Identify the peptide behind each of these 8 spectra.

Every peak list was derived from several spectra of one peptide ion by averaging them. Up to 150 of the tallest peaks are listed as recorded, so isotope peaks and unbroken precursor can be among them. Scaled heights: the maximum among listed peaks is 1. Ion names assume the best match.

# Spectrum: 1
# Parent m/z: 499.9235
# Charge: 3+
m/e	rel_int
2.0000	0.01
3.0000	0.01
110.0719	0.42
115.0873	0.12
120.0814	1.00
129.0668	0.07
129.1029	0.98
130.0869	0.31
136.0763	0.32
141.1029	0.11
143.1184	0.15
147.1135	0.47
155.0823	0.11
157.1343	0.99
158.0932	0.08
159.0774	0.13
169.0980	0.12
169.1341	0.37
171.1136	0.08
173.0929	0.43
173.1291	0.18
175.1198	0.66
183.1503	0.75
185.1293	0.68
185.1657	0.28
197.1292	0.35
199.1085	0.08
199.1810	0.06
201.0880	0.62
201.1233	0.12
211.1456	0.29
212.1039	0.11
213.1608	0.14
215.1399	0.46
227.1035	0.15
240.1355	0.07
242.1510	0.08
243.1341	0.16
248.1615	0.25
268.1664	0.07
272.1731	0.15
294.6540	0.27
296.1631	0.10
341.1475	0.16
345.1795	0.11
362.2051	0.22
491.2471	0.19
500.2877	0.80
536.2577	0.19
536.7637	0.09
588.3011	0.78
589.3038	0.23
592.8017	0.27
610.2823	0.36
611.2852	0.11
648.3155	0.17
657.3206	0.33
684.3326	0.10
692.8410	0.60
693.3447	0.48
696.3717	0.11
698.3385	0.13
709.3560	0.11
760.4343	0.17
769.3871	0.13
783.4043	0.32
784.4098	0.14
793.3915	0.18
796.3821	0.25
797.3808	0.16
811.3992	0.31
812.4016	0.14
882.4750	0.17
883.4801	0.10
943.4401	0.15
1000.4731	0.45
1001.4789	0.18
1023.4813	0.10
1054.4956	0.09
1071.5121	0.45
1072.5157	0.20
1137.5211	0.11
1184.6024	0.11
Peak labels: 120.0814 immonium F, 129.0668 internal-AG, 129.1029 y1-H2O+, 130.0869 y1-NH3+, 147.1135 y1+, 157.1343 a2+, 169.1341 internal-VP-CO, 173.0929 y3-NH3++, 185.1293 b2+, 197.1292 internal-VP, 201.0880 internal-AE, 215.1399 internal-EL-CO, 242.1510 internal-LAG, 243.1341 internal-EL, 248.1615 y2+, 296.1631 b3-H2O+, 345.1795 y3-NH3+, 362.2051 y3+, 536.2577 y10++, 536.7637 y10++ isotope, 592.8017 y11++, 610.2823 y5+, 611.2852 y5+ isotope, 648.3155 y12-H2O++, 657.3206 y12++, 684.3326 y13-NH3++, 692.8410 y13++, 693.3447 y13++ isotope, 709.3560 y6+, 796.3821 y7+, 797.3808 y7+ isotope, 1000.4731 y9+, 1001.4789 y9+ isotope, 1071.5121 y10+, 1072.5157 y10+ isotope, 1184.6024 y11+
Suggested sequence: IAELAGFSVPENTK plus a sodium ion in place of a proton (+21.982 Da), site not determined
Confidence: 99%
Source protein: Bifunctional aldehyde-alcohol dehydrogenase AdhE (adhE, P0A9Q7)

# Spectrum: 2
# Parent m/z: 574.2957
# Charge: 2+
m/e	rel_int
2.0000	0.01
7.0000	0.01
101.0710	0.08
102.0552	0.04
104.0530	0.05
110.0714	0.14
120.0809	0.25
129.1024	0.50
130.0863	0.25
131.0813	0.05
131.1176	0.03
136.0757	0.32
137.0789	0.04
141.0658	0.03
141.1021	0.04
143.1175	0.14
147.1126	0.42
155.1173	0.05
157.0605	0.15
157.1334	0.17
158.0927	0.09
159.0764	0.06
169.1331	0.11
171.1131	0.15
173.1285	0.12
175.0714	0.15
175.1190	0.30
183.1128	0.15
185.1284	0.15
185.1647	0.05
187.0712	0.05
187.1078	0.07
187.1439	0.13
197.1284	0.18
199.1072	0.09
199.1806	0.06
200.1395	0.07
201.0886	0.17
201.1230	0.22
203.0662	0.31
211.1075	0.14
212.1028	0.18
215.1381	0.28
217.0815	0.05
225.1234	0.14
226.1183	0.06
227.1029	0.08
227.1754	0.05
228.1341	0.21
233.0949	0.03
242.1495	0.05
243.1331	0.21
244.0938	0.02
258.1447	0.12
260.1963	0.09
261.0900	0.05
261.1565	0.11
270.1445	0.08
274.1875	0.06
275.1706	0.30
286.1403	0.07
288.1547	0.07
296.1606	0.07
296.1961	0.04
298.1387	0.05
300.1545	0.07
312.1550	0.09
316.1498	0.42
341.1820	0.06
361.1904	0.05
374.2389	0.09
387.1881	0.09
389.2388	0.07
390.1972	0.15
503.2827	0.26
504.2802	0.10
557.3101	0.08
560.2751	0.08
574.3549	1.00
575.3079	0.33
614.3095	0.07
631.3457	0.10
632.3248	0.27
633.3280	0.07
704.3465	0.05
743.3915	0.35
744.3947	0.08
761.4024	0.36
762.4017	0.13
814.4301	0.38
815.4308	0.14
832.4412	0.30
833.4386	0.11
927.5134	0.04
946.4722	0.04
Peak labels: 102.0552 immonium E, 129.1024 y1-H2O+, 130.0863 y1-NH3+, 147.1126 y1+, 157.1334 internal-LA-CO, 175.0714 a2+, 185.1284 internal-LA, 200.1395 y2-H2O+, 201.1230 y2-NH3+, 203.0662 b2+, 215.1381 internal-EL-CO, 225.1234 internal-EL-H2O, 243.1331 internal-EL, 244.0938 internal-DGA, 258.1447 y3-NH3+, 275.1706 y3+, 286.1403 internal-LDG, 288.1547 a3+, 298.1387 b3-H2O+, 300.1545 internal-DLA, 316.1498 b3+, 387.1881 b4+, 390.1972 y4+, 503.2827 y5+, 504.2802 y5+ isotope, 614.3095 y6-H2O+, 632.3248 y6+, 633.3280 y6+ isotope, 743.3915 y7-H2O+, 744.3947 y7-H2O+ isotope, 761.4024 y7+, 762.4017 y7+ isotope, 814.4301 y8-H2O+, 815.4308 y8-H2O+ isotope, 832.4412 y8+, 833.4386 y8+ isotope, 927.5134 y9-H2O+
Suggested sequence: SDLAL(ox)ELDGAK
Confidence: 99%
Molecular formula: C48H82N12O20
Bond coverage: 8 of 10
Source protein: Bacterioferritin (bfr, P0ABD3)

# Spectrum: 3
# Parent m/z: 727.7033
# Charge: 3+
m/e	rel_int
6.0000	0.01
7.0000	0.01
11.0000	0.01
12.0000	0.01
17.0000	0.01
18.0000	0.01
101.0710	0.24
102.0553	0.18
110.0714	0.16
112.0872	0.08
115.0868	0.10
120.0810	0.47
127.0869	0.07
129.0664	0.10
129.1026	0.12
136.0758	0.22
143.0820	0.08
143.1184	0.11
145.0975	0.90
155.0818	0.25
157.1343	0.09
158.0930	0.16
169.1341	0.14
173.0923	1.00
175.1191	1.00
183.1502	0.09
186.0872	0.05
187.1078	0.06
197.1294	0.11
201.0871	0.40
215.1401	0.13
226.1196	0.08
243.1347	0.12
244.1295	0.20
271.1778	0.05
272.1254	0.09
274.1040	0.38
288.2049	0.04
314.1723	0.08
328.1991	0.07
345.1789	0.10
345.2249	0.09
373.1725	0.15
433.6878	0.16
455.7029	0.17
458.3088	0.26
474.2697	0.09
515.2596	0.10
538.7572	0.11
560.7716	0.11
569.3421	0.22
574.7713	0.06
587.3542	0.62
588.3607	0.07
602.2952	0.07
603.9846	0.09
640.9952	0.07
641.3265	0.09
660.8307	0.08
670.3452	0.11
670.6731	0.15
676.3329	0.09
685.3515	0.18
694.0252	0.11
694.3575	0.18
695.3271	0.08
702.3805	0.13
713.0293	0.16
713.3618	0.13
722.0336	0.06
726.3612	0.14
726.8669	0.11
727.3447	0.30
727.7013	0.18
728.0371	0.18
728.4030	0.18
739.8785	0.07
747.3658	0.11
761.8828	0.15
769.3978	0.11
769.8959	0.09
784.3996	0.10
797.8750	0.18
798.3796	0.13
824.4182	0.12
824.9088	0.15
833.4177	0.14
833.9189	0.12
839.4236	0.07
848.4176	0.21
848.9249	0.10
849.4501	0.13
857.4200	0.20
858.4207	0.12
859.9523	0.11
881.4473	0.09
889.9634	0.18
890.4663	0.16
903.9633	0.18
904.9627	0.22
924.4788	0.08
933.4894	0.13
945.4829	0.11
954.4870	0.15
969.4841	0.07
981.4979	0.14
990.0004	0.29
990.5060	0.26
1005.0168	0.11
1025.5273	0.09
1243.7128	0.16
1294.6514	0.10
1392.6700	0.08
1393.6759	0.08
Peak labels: 101.0710 immonium Q, 102.0553 immonium E, 112.0872 immonium R-NH3, 115.0868 internal-AA-CO, 120.0810 immonium F, 143.0820 internal-AA, 145.0975 a2+, 155.0818 b2-H2O+, 158.0930 y1-NH3+, 173.0923 b2+, 175.1191 y1+, 201.0871 internal-AE, 215.1401 internal-EL-CO, 226.1196 b3-H2O+, 243.1347 internal-EL, 244.1295 b3+, 271.1778 y2-NH3+, 272.1254 internal-AAE, 288.2049 y2+, 314.1723 internal-AEL, 328.1991 y3-NH3+, 345.1789 a4+, 345.2249 y3+, 373.1725 b4+, 458.3088 y4+, 569.3421 y5-H2O+, 587.3542 y5+, 588.3607 y5+ isotope, 670.3452 y18+++, 670.6731 y18+++ isotope, 676.3329 y12-NH3++, 685.3515 b7+, 694.0252 y19+++, 694.3575 y19+++ isotope, 695.3271 internal-PLALFD(k), 722.0336 precursor-NH3+++, 727.7013 precursor+++, 728.0371 precursor+++ isotope, 739.8785 y13-H2O++, 784.3996 y14++, 839.4236 y15-H2O++, 904.9627 y16++, 969.4841 y17++, 1005.0168 y18++
Suggested sequence: TAAELQAQSPLALFDELGLR + a potassium ion in place of a proton (+37.956 Da) (site open)
Confidence: 99%
Source protein: Sulfur acceptor protein CsdE (csdE, P0AGF2)

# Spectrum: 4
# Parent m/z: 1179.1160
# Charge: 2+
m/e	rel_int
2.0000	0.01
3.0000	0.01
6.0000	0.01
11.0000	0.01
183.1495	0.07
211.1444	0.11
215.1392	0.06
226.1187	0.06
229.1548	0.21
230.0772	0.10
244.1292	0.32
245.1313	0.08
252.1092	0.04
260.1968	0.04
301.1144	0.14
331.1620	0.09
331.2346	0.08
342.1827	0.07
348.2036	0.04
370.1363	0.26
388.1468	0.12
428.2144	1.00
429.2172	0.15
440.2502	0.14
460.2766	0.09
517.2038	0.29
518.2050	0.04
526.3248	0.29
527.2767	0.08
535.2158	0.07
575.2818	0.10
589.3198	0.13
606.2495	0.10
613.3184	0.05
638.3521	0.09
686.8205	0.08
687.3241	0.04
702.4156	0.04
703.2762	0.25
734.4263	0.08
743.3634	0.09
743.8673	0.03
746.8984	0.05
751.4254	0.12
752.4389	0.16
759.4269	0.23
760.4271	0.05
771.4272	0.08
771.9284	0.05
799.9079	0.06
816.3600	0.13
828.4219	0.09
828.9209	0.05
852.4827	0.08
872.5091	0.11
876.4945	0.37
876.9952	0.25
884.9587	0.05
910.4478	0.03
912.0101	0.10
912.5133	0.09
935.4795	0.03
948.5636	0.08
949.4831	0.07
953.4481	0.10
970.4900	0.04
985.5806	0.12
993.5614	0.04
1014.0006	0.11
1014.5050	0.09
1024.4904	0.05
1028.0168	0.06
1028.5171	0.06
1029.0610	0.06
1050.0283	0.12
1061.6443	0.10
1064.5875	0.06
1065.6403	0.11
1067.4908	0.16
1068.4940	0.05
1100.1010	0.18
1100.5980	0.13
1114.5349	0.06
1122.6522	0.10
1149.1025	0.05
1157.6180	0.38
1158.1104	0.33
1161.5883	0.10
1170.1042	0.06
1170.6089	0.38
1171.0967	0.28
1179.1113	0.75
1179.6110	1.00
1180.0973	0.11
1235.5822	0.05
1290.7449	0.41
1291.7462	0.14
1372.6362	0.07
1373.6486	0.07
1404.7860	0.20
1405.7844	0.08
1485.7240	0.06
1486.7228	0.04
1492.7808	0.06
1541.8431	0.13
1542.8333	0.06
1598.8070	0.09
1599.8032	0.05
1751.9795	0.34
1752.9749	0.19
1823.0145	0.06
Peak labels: 183.1495 internal-PL-CO, 211.1444 internal-PL, 230.0772 b2+, 252.1092 internal-HN, 260.1968 y2+, 301.1144 b3+, 331.2346 y3+, 348.2036 internal-PLH, 370.1363 b4-H2O+, 388.1468 b4+, 460.2766 y4+, 517.2038 b5-H2O+, 518.2050 b5-H2O+ isotope, 535.2158 b5+, 589.3198 y5+, 606.2495 b6+, 686.8205 b13++, 687.3241 b13++ isotope, 743.3634 b14++, 743.8673 b14++ isotope, 759.4269 y7+, 760.4271 y7+ isotope, 771.4272 y14++, 771.9284 y14++ isotope, 799.9079 b15++, 828.4219 b16++, 828.9209 b16++ isotope, 872.5091 y8+, 876.4945 y16++, 876.9952 y16++ isotope, 884.9587 b17++, 912.0101 y17++, 912.5133 y17++ isotope, 949.4831 b18++, 953.4481 b9+, 1014.0006 b19++, 1014.5050 b19++ isotope, 1029.0610 y19++, 1064.5875 y20++, 1067.4908 b10+, 1068.4940 b10+ isotope, 1100.1010 y21++, 1100.5980 y21++ isotope, 1122.6522 y10+, 1170.1042 precursor-H2O++, 1170.6089 precursor-NH3++, 1171.0967 precursor-NH3++ isotope, 1179.1113 precursor++, 1179.6110 precursor++ isotope, 1180.0973 precursor++ 2nd isotope, 1235.5822 b12+, 1290.7449 y12+, 1291.7462 y12+ isotope, 1372.6362 b13+, 1373.6486 b13+ isotope, 1404.7860 y13+, 1405.7844 y13+ isotope, 1485.7240 b14+, 1486.7228 b14+ isotope, 1541.8431 y14+, 1542.8333 y14+ isotope, 1598.8070 b15+, 1599.8032 b15+ isotope, 1751.9795 y16+, 1752.9749 y16+ isotope, 1823.0145 y17+
Suggested sequence: (carb)-DAASFAPLHNPAHLIGIEEALK
Confidence: 99%
Molecular formula: C106H165N29O32
Bond coverage: 18 of 21
Source protein: Acetate kinase (ackA, P0A6A3)

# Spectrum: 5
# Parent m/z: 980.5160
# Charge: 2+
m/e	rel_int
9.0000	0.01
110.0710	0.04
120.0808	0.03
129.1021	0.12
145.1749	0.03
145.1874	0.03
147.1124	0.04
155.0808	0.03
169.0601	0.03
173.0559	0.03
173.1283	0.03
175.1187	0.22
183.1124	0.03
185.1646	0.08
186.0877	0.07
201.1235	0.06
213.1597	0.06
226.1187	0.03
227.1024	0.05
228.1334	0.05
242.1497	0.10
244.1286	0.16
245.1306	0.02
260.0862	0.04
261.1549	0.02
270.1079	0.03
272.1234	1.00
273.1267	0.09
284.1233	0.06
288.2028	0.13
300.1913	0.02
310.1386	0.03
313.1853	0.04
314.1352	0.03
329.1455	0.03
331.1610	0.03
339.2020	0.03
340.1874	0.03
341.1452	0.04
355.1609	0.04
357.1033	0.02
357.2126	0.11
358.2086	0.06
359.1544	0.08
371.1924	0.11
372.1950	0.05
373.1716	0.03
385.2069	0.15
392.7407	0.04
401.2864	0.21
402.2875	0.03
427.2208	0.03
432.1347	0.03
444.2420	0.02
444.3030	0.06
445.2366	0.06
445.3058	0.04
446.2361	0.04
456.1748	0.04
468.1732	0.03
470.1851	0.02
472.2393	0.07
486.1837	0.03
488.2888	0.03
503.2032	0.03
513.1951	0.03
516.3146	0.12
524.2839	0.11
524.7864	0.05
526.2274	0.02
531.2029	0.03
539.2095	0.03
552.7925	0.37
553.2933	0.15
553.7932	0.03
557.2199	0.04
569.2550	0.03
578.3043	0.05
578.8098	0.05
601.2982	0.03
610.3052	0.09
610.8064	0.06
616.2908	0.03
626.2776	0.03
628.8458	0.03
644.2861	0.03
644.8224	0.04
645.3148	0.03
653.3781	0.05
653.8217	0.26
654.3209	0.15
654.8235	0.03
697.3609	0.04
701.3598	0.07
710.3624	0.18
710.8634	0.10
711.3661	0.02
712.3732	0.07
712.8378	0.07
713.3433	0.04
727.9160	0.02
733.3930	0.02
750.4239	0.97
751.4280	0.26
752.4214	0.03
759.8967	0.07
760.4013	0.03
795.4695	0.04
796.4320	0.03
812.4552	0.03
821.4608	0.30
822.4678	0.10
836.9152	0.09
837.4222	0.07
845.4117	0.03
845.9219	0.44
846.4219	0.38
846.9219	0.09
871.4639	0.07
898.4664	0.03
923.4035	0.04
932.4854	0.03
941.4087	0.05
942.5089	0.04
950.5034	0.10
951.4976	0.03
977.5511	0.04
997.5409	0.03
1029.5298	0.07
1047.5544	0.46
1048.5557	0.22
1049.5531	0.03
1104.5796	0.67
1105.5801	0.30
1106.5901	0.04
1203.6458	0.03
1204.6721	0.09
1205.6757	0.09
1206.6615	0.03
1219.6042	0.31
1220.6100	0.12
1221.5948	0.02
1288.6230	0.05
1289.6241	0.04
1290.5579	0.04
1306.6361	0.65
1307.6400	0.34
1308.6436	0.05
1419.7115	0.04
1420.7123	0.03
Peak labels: 110.0710 immonium H, 173.0559 b2+, 175.1187 y1+, 244.1286 a3+, 245.1306 a3+ isotope, 260.0862 internal-SDG, 270.1079 internal-DGP, 272.1234 b3+, 273.1267 b3+ isotope, 284.1233 internal-GPE, 288.2028 y2+, 300.1913 internal-VIS, 355.1609 internal-GPEA, 357.2126 a4+, 373.1716 internal-ISDG, 385.2069 b4+, 444.2420 a5+, 444.3030 y3+, 472.2393 b5+, 569.2550 b6-H2O+, 616.2908 a7+, 626.2776 b7-H2O+, 644.2861 b7+, 836.9152 b16++, 837.4222 b16++ isotope, 923.4035 b10-H2O+, 1290.5579 b13+
Suggested sequence: GDVISDGPEAPHDILRLR
Confidence: 99%
Molecular formula: C84H138N26O28
Bond coverage: 9 of 17
Source protein: DNA-directed RNA polymerase subunit beta' (rpoC, P0A8T7)

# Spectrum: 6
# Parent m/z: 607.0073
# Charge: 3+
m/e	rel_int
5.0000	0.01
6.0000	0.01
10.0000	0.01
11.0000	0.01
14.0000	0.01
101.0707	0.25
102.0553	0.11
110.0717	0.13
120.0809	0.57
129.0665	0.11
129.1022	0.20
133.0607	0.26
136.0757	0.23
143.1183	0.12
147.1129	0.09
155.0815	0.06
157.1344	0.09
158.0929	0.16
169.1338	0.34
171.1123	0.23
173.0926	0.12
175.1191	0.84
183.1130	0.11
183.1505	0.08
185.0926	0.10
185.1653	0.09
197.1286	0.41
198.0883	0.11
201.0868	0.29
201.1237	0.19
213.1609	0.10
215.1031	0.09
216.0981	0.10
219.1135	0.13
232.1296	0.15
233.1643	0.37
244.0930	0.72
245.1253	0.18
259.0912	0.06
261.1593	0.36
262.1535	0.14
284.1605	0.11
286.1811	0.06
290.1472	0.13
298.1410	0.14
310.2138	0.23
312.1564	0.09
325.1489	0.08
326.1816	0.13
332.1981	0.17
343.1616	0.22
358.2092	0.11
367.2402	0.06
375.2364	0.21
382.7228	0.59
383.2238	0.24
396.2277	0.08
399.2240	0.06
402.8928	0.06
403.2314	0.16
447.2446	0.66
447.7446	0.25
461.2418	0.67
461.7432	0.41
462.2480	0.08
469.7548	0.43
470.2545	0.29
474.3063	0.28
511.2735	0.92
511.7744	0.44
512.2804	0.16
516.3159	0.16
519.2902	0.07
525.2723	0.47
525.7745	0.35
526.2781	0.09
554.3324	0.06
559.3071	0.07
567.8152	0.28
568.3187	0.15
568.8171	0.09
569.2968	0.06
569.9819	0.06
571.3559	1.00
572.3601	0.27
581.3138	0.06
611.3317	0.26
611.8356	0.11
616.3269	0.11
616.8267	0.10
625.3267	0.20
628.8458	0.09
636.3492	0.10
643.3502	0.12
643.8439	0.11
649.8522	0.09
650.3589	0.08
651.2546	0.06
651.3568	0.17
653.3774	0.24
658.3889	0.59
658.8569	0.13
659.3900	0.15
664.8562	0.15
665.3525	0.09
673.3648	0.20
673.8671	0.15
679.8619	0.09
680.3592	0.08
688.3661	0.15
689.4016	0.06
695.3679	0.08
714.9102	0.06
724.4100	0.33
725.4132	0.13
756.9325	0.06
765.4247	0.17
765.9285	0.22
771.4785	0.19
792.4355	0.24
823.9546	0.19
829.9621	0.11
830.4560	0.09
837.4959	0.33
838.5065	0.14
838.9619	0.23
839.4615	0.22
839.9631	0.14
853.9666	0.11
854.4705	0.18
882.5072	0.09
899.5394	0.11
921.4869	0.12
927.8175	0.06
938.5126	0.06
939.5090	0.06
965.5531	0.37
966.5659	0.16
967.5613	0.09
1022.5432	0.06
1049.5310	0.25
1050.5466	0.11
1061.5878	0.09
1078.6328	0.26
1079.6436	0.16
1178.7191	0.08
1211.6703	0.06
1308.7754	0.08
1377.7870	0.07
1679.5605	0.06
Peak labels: 101.0707 immonium Q, 102.0553 immonium E, 110.0717 immonium H, 158.0929 y1-NH3+, 175.1191 y1+, 215.1031 b2+, 290.1472 y2+, 325.1489 b3-H2O+, 343.1616 b3+, 403.2314 y3+, 516.3159 y4+, 636.3492 y5-NH3+, 643.3502 b12-H2O++, 643.8439 b12-NH3++, 653.3774 y5+, 689.4016 y12++, 724.4100 y6+, 725.4132 y6+ isotope, 756.9325 b14-NH3++, 837.4959 y7+, 838.5065 y7+ isotope, 854.4705 b8+, 965.5531 y8+, 966.5659 y8+ isotope, 967.5613 y8+ 2nd isotope, 1078.6328 y9+, 1079.6436 y9+ isotope, 1377.7870 y12+
Suggested sequence: VN(deam)QVAEVLQLAHLLDR
Confidence: 95%
Lower-ranked matches: VNQ(deam)VAEVLQLAHLLDR - 5%
The site of the modification is ambiguous.
Molecular formula: C80H135N23O25
Bond coverage: 12 of 15
Source protein: Maltose/maltodextrin import ATP-binding protein MalK (malK, P68187)

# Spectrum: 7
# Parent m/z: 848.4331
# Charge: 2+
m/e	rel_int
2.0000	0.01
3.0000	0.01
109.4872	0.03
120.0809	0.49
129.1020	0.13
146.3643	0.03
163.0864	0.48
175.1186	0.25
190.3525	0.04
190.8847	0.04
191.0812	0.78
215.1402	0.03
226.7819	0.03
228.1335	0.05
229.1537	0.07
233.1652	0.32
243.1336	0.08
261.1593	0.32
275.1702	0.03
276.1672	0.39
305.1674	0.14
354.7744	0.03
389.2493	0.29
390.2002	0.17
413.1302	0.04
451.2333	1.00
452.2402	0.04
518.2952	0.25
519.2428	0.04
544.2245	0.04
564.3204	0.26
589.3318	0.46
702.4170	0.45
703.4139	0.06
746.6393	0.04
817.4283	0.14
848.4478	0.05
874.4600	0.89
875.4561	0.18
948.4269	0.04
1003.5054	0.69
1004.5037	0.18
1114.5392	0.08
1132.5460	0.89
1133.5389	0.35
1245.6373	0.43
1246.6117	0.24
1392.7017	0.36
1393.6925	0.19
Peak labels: 120.0809 immonium F, 163.0864 a1+, 175.1186 y1+, 191.0812 b1+, 215.1402 internal-IT, 233.1652 internal-IF-CO, 243.1336 internal-LE, 261.1593 internal-IF, 276.1672 y2+, 389.2493 y3+, 390.2002 internal-FLE, 451.2333 b3+, 452.2402 b3+ isotope, 518.2952 y4+, 519.2428 internal-FLEE, 564.3204 b4+, 589.3318 y5+, 702.4170 y6+, 703.4139 y6+ isotope, 817.4283 y7+, 874.4600 y8+, 875.4561 y8+ isotope, 1003.5054 y9+, 1004.5037 y9+ isotope, 1114.5392 y10-H2O+, 1132.5460 y10+, 1133.5389 y10+ isotope, 1245.6373 y11+, 1392.7017 y12+, 1393.6925 y12+ isotope
Suggested sequence: (carb)-FIFLEEGDIAEITR
Confidence: 99%
Molecular formula: C77H118N18O25
Bond coverage: 13 of 13
Source protein: Glutamine--fructose-6-phosphate aminotransferase [isomerizing] (glmS, P17169)

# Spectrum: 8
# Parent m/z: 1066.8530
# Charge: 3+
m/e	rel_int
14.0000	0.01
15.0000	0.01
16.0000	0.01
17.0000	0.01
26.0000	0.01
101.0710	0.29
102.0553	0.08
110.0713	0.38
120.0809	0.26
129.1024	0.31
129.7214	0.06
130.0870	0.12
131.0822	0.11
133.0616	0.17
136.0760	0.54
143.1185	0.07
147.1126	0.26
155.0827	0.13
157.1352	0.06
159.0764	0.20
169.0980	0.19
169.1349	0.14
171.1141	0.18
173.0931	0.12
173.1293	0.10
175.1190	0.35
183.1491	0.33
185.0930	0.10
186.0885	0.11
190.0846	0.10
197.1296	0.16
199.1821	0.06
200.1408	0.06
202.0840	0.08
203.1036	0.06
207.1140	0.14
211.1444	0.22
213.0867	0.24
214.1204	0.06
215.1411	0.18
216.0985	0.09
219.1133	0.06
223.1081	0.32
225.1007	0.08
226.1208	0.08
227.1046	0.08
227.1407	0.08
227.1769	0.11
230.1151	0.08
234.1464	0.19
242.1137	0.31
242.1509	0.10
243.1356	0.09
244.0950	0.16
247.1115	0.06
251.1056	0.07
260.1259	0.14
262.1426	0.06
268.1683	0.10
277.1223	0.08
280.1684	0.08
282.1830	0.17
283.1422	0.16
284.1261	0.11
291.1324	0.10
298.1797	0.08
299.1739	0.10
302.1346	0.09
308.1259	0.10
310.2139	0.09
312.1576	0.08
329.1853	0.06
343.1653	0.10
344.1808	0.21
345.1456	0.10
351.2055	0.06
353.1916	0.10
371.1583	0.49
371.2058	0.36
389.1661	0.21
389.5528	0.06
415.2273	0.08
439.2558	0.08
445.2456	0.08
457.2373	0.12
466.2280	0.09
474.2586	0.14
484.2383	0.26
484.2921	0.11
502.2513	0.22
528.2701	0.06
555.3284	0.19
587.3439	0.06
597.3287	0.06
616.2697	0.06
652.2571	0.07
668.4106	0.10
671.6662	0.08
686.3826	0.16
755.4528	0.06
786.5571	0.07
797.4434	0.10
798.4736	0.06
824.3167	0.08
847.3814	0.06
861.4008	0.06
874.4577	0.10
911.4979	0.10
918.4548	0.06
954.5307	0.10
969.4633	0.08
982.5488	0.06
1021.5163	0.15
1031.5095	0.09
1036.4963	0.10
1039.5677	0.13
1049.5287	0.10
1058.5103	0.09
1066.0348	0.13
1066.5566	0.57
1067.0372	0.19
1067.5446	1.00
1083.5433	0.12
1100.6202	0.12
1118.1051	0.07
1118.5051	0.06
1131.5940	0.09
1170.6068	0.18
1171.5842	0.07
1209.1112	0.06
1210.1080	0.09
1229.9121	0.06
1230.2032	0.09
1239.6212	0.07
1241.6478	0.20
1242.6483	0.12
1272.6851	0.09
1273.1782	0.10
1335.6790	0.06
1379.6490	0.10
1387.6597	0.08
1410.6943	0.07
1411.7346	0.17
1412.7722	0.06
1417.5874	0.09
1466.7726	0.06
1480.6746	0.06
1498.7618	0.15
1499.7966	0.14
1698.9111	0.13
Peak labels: 101.0710 immonium Q, 102.0553 immonium E, 110.0713 immonium H, 120.0809 immonium F, 129.1024 y1-H2O+, 130.0870 y1-NH3+, 131.0822 a2+, 136.0760 immonium Y, 143.1185 internal-GL-CO, 147.1126 y1+, 155.0827 internal-AT-H2O, 159.0764 b2+, 171.1141 internal-GL, 173.0931 internal-AT, 199.1821 internal-LL-CO, 215.1411 internal-EL-CO, 216.0985 internal-NE-CO, 225.1007 internal-HS, 227.1769 internal-LL, 234.1464 y2+, 242.1137 b3-H2O+, 242.1509 internal-GLA, 243.1356 internal-EL, 244.0950 internal-NE, 260.1259 b3+, 284.1261 internal-ATE-H2O, 302.1346 internal-ATE, 329.1853 internal-SGLA, 344.1808 internal-TEL, 345.1456 internal-NET, 353.1916 y3-H2O+, 371.1583 b4-H2O+, 371.2058 y3+, 389.1661 b4+, 415.2273 internal-ATEL, 474.2586 a5+, 484.2383 b5-H2O+, 484.2921 y4+, 502.2513 b5+, 555.3284 y5+, 597.3287 b6-H2O+, 668.4106 y6+, 686.3826 b7+, 797.4434 y7+, 911.4979 y8+, 1021.5163 y9-H2O+, 1039.5677 y9+, 1058.5103 y20-NH3++, 1170.6068 y10+, 1241.6478 y11+, 1242.6483 y11+ isotope, 1411.7346 y13+, 1498.7618 y14+, 1698.9111 y16+
Suggested sequence: SATELLAYCNETGFSLSGLAMQNELALHSK
Confidence: 99%
Molecular formula: C138H220N36O47S2
Bond coverage: 19 of 29

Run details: The sample was sourced from Escherichia coli. Fragment ions were generated by HCD.